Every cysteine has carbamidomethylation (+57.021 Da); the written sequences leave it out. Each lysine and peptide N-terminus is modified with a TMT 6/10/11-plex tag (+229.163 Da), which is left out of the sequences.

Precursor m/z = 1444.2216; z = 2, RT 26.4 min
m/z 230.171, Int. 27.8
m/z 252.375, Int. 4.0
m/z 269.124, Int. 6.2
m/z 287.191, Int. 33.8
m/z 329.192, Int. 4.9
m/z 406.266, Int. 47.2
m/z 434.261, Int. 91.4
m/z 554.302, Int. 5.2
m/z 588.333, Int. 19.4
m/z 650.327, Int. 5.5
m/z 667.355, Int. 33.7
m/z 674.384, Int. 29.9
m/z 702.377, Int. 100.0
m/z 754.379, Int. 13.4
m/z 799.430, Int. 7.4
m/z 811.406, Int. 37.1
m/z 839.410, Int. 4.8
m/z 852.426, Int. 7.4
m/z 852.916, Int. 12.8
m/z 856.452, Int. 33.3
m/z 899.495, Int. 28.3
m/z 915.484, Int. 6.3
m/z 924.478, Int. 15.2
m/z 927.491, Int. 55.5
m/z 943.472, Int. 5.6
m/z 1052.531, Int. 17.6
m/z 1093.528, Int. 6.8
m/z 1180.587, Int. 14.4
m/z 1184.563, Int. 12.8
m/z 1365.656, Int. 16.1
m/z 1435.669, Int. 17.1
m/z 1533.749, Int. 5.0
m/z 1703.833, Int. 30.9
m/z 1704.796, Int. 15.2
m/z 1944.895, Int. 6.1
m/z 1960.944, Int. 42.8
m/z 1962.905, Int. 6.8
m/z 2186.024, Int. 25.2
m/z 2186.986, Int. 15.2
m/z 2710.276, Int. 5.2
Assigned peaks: y3 +GPR (329.192), y6 +GPA (554.302), y7 +P(ox) (667.355), y8 +S (754.379), y9 +G (811.406), y10 +I (924.478), y12 +GA (1052.531), y13 +Q (1180.587), y17 (1533.749), y19 +P(ox)G (1703.833), y19++ (852.426), y22 +P(ox)GS (1960.944), y25 +PGA (2186.024), y25++ (1093.528), b1 +G (287.191), b2 +F (434.261), b4 +PG (588.333), b5 +N (702.377), b6 +P (799.430), b7 +G (856.452), b8 +A (927.491), y7-NH3 (650.327), b7-NH3 (839.410), a2 (406.266), a5 (674.384), a8 (899.495), internal-PGN (269.124), intact tag (230.171)
Top candidate: GFPGNPGAP(ox)GSP(ox)GPAGQQGAIGSP(ox)GPAGPR
Confidence in the match: leaning, 70%
Lower-ranked matches: anything else [doubtful, 30%]

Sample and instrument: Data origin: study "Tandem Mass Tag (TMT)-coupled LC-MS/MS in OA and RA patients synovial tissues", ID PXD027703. The sample material stems from Homo sapiens. Experimental condition: run type: fraction series; material: synovial tissue; mixed groups: rheumatoid arthritis pools and osteoarthritis pools; extract: high pH reversed-phase peptide fraction. The peptides result from digestion with trypsin. Recorded with HCD fragmentation (instrument: Q Exactive).